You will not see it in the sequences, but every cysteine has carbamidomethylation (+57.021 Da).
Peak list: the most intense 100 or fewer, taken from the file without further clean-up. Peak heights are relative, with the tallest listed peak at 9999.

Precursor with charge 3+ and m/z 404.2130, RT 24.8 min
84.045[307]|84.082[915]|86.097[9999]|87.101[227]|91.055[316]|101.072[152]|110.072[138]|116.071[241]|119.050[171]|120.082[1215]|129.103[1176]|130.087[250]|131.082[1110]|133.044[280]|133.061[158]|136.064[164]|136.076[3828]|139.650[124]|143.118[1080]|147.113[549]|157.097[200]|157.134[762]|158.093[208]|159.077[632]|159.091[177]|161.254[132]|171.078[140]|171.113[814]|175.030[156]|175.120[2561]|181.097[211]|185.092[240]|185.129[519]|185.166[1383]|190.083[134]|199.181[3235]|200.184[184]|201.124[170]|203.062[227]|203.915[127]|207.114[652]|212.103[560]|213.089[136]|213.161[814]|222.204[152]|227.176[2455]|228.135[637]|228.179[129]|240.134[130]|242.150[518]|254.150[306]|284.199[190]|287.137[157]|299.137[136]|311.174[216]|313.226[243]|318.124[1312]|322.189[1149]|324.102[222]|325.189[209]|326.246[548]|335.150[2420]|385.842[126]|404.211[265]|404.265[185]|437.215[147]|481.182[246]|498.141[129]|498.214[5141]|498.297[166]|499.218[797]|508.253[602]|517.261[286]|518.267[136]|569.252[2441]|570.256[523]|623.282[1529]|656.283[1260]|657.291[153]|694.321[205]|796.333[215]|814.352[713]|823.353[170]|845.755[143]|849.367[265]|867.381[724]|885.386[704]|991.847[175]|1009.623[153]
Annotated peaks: 175.12 [y1+ +R] | 335.15 [y2+ +C] | 498.21 [y3+ +Y] | 569.25 [y4+ +A] | 656.28 [y5+ +S] | 814.35 [y7+ +GT] | 885.39 [y8+ +A] | 227.18 [b2+ +IL] | 326.25 [b3+ +V] | 158.09 [y1-NH3+] | 318.12 [y2-NH3+] | 481.18 [y3-NH3+] | 867.38 [y8-H2O+] | 199.18 [a2+] | 404.21 [prec+++] | 131.08 [GT-CO internal] | 143.12 [VA-CO internal] | 159.08 [GT internal] | 171.11 [VA internal] | 185.17 [LV-CO internal] | 213.16 [LV internal] | 228.14 [VAG internal] | 284.20 [LVA internal] | 324.10 [YC internal] | 86.10 [immonium L/I] | 133.04 [immonium C(cam)] | 136.08 [immonium Y] | 87.10 [immonium L/I isotope] | 200.18 [a2+ isotope] | 228.18 [b2+ isotope] | 499.22 [y3+ isotope] | 570.26 [y4+ isotope] | 657.29 [y5+ isotope]
First choice: ILVAGTSAYCR - 99%
Mods: only the fixed ones; Calculated monoisotopic mass: 1209.6176 Da; Precursor error: -0.3 ppm; Bonds covered: 8 of 10; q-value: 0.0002; Protein match: Serine hydroxymethyltransferase (SMACR_03713, A0A8S9A4H1); Residues: 269-279; Protein's organism: Sordaria macrospora

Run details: The sample comes from Sordaria macrospora. Sample details: genotype: wild type; medium: SWG medium. The peptides result from digestion with trypsin. Acquired on Q Exactive HF with HCD.